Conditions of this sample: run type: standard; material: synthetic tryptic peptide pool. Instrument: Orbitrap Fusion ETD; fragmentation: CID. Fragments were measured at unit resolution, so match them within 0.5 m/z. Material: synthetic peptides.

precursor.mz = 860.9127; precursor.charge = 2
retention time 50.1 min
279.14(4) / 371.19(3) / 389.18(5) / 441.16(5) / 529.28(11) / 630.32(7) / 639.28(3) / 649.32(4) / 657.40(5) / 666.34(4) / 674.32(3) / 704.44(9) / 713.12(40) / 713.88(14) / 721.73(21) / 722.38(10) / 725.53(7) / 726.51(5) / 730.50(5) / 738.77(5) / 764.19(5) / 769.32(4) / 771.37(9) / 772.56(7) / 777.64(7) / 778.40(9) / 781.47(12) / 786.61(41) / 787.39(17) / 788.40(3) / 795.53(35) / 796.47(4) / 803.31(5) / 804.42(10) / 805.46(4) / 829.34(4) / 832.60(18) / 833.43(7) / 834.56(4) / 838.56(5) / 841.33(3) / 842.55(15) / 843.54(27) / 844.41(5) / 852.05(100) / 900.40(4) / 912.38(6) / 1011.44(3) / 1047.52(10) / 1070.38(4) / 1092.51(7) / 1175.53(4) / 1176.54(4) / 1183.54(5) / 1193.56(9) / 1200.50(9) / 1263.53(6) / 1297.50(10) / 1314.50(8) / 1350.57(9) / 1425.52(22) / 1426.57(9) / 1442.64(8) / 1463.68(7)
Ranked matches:
1) QELSSEFEHLNQFL (confidence 99%)
Mods: none; Monoisotopic mass: 1719.8104 Da; Mass error: +0.3 ppm; Intensity explained: 47%; Bond coverage: 11 of 13; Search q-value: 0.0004; Observed mass: 1719.811 Da; Stretches of unproven order: Q1-E2, H9-L10
Assignments:
279.14(4) y2 / 371.19(3) b3 / 389.18(5) y3-H2O / 441.16(5) b4-NH3 / 529.28(11) unassigned / 630.32(7) unassigned / 639.28(3) unassigned / 649.32(4) unassigned / 657.40(5) unassigned / 666.34(4) unassigned / 674.32(3) b6 / 704.44(9) unassigned / 713.12(40) unassigned / 713.88(14) unassigned / 721.73(21) b12^2 / 722.38(10) unassigned / 725.53(7) unassigned / 726.51(5) unassigned / 730.50(5) unassigned / 738.77(5) unassigned / 764.19(5) unassigned / 769.32(4) unassigned / 771.37(9) y6 / 772.56(7) unassigned / 777.64(7) unassigned / 778.40(9) unassigned / 781.47(12) unassigned / 786.61(41) unassigned / 787.39(17) unassigned / 788.40(3) unassigned / 795.53(35) b13^2 / 796.47(4) unassigned / 803.31(5) b7-H2O / 804.42(10) b7-NH3 / 805.46(4) b7-NH3+i / 829.34(4) unassigned / 832.60(18) unassigned / 833.43(7) unassigned / 834.56(4) unassigned / 838.56(5) unassigned / 841.33(3) unassigned / 842.55(15) unassigned / 843.54(27) unassigned / 844.41(5) unassigned / 852.05(100) p-H2O^2 / 900.40(4) y7 / 912.38(6) unassigned / 1011.44(3) unassigned / 1047.52(10) y8 / 1070.38(4) b9-NH3 / 1092.51(7) unassigned / 1175.53(4) unassigned / 1176.54(4) y9 / 1183.54(5) b10-NH3 / 1193.56(9) unassigned / 1200.50(9) b10 / 1263.53(6) y10 / 1297.50(10) b11-NH3 / 1314.50(8) b11 / 1350.57(9) y11 / 1425.52(22) b12-NH3 / 1426.57(9) b12-NH3+i / 1442.64(8) b12 / 1463.68(7) y12